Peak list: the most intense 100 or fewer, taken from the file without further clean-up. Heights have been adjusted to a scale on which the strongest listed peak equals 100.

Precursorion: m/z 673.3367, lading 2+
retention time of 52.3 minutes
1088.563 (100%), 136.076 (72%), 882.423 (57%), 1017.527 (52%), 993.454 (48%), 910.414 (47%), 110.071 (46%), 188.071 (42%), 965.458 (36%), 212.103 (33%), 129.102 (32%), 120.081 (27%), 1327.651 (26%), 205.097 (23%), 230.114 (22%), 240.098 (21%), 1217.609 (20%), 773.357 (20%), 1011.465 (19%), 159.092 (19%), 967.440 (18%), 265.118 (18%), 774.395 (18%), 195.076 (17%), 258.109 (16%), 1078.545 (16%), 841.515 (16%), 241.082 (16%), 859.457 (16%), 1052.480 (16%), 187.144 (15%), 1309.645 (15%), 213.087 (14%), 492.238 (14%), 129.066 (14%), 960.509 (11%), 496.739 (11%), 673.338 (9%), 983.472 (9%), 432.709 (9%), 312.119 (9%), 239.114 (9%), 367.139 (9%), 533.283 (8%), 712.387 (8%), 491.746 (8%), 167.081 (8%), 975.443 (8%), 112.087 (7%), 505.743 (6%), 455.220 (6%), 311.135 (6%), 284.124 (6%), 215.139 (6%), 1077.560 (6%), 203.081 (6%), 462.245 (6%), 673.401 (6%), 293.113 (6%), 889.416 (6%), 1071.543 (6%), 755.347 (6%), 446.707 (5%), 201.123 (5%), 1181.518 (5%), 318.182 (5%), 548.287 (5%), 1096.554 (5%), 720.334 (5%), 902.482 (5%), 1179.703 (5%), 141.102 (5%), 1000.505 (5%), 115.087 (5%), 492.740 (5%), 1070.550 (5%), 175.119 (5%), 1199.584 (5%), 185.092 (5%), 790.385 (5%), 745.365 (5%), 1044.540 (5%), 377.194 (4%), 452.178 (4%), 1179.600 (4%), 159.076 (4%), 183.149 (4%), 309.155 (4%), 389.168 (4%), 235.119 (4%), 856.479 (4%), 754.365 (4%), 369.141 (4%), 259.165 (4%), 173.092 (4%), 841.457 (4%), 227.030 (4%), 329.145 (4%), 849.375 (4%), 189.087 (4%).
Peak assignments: 205.097 (y1 +W), 318.182 (y2 +L), 712.387 (y5 +RHT), 859.457 (y6 +F), 960.509 (y7 +T), 1017.527 (y8 +G), 1088.563 (y9 +A), 1217.609 (y10 +E), 258.109 (b2 +QE), 329.145 (b3 +A), 790.385 (b7), 1000.505 (y8-NH3), 1070.550 (y9-H2O), 1071.543 (y9-NH3), 240.098 (b2-H2O), 241.082 (b2-NH3), 311.135 (b3-H2O), 312.119 (b3-NH3), 369.141 (b4-NH3), 773.357 (b7-NH3), 910.414 (b8-NH3), 455.220 (b8-H2O^2+), 1011.465 (b9-NH3), 505.743 (b9-H2O^2+), 230.114 (a2), 673.338 (precursor^2+), 129.066 (internal-AG), 159.076 (internal-GT), 187.144 (internal-TL-CO), 215.139 (internal-TL), 239.114 (internal-HT), 462.245 (internal-GTFR), 110.071 (H immonium), 112.087 (R-NH3 immonium), 120.081 (F immonium), 159.092 (W immonium)
Call: QEAGTFRHTLW
Confidence in the match: 99%
Chemical formula: C61H88N18O17
Theoretical neutral mass: 1344.6575 Da
Precursor mass error: +1.0 ppm
Intensity explained: 45%
Bond coverage: 9 of 10
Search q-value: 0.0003
Protein match: E3 ubiquitin-protein ligase RNF213 (RNF213, Q63HN8)
Protein's organism: Homo sapiens
Observed mass: 1344.659 Da
Residues the ladder does not order: H8-T9

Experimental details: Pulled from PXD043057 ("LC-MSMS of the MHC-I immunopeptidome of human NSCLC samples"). The sample under study is from Homo sapiens. Conditions of this sample: material: lung tumor tissue; clinical group: non-small cell lung carcinoma; extract: MHC class I immunoprecipitation (W6/32), eluted peptides. Digestion protocol: none (no protease). Instrument = orbitrap.